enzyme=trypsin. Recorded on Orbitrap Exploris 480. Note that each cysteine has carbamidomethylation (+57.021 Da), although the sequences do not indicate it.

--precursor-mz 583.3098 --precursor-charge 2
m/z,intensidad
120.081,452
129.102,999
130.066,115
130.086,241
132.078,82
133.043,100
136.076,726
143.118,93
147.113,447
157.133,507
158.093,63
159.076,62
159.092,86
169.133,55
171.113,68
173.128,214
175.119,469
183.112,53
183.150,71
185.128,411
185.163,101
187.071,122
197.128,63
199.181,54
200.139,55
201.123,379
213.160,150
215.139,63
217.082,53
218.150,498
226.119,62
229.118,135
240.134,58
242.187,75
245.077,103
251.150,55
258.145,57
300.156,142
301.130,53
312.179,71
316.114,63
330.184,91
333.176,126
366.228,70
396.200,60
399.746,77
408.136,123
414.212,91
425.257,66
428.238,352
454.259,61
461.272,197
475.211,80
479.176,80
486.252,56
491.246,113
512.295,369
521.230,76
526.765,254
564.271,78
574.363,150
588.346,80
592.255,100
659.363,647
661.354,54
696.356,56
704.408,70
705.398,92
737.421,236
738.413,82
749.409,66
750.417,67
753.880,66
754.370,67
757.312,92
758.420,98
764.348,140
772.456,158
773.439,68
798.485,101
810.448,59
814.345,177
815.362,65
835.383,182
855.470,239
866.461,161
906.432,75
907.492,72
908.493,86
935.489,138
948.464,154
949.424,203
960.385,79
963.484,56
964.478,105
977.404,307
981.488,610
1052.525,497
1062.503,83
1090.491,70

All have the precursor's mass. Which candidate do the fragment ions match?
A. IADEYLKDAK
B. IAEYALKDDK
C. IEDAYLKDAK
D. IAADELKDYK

Which one? A, IADEYLKDAK.

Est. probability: 0.99
Explained peaks:
| m/z | ion |
|---|---|
| 129.10 | y1-H2O |
| 130.09 | y1-NH3 |
| 136.08 | immonium Y |
| 147.11 | y1 |
| 157.13 | a2 |
| 185.13 | b2 |
| 200.14 | y2-H2O |
| 201.12 | y2-NH3 |
| 218.15 | y2 |
| 300.16 | b3 |
| 316.11 | int(ADE) |
| 333.18 | y3 |
| 408.14 | int(DEY) |
| 461.27 | y4 |
| 479.18 | int(ADEY) |
| 491.25 | y8++ |
| 526.77 | y9++ |
| 592.26 | b5 |
| 737.42 | y6 |
| 866.46 | y7 |
| 948.46 | b8 |
| 963.48 | y8-H2O |
| 981.49 | y8 |
| 1052.53 | y9 |